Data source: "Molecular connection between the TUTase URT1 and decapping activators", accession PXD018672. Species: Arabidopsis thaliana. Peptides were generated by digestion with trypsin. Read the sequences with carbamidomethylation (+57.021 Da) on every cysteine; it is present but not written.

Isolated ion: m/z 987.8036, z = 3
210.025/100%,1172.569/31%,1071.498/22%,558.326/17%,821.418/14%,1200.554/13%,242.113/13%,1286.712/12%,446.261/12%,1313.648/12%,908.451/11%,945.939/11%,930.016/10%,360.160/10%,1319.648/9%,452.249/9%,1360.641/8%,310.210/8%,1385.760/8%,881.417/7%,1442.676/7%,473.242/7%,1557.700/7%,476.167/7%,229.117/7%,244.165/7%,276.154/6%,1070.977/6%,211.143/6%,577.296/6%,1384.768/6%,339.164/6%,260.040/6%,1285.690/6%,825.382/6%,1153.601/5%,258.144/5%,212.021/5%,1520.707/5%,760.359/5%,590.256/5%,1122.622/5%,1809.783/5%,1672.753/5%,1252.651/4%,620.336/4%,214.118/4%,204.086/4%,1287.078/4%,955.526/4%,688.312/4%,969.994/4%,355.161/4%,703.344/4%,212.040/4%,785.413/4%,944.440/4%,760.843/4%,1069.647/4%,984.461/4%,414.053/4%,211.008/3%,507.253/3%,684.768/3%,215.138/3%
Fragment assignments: 276.154 (y2), 446.261 (y4), 577.296 (y5), 821.418 (y7), 908.451 (y8), 1071.498 (y9), 1200.554 (y10), 1313.648 (y11), 1442.676 (y12), 1557.700 (y13), 1672.753 (y14), 1809.783 (y15), 1360.641 (y23(2+)), 242.113 (b2), 339.164 (b3), 452.249 (b4), 760.359 (b13(2+)), 881.417 (b15(2+)), 945.939 (b16(2+)), 1070.977 (b18(2+)), 1287.078 (b22(2+)), 258.144 (y2-H2O), 214.118 (a2), 310.210 (internal-PLV)
Proposed peptide: [Acetyl]-AQPLVKKDDDHDDELEYSPFMGIEK
Reliability: 99%
Alternatives: none
Mods: acetylation on the N-terminus
Backbone bonds with an ion: 16 of 24
Observed mass: 2960.389 Da